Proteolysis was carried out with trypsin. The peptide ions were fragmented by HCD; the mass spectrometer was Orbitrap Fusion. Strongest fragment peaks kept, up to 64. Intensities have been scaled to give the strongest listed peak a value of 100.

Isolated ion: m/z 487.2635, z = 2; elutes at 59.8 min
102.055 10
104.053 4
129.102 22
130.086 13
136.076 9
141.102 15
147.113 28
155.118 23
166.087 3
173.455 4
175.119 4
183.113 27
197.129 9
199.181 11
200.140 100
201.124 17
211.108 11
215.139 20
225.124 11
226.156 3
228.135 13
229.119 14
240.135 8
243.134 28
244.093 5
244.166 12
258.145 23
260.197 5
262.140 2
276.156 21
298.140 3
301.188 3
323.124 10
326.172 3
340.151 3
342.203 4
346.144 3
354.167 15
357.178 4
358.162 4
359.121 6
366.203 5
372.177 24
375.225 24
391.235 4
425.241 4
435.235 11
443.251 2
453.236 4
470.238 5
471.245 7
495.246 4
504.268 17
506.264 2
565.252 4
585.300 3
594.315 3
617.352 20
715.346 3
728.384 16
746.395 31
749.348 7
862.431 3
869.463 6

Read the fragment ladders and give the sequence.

With m/z 487.2635 and charge 2+, the precursor has a neutral mass of 972.512 Da.

Stepping through the y ions from the C-terminus, beginning from water plus a proton (19.018):
y1 147.113: +128.095 = K
y2 276.156: +129.043 = E
y3 375.225: +99.069 = V
y4 504.268: +129.043 = E
y5 617.352: +113.084 = L/I
y6 746.395: +129.043 = E
Interval from the last y ion to the full peptide (MH+): 227.12 = a mass that would fit A + R, or L/I + N, or Q + V

The b-ion series, read from the N-terminus, with a start of 1.007 (one proton):
b2 228.135: +227.128 = a mass that would fit A + R, or L/I + N, or Q + V
b3 357.178: +129.043 = E

The steps fix (227.128 Da)ELEVEK, where a mass stands for residues that they leave open. L is written for L/I.

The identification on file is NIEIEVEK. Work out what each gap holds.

227.128 = NI (calculated 227.127)
Whole peptide: calculated 972.513 Da, measured 972.512.

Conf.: 0.99
Fragment assignments:
147.113 → y1
276.156 → y2
375.225 → y3
504.268 → y4
617.352 → y5
746.395 → y6
228.135 → b2
357.178 → b3
129.102 → y1-H2O
130.086 → y1-NH3
258.145 → y2-H2O
728.384 → y6-H2O
211.108 → b2-NH3
340.151 → b3-NH3
453.236 → b4-NH3
200.140 → a2
201.124 → EV-CO internal
215.139 → IE-CO internal
225.124 → IE-H2O internal
229.119 → EV internal
243.134 → IE internal
342.203 → IEV internal
354.167 → EIE-H2O internal
358.162 → EVE internal
372.177 → EIE internal
471.245 → EIEV internal
102.055 → imm. E
Probably co-isolated: IINEDFPK (2+), giving y2 244.166, y3 391.235, y4 506.264, y6 749.348, y7 862.431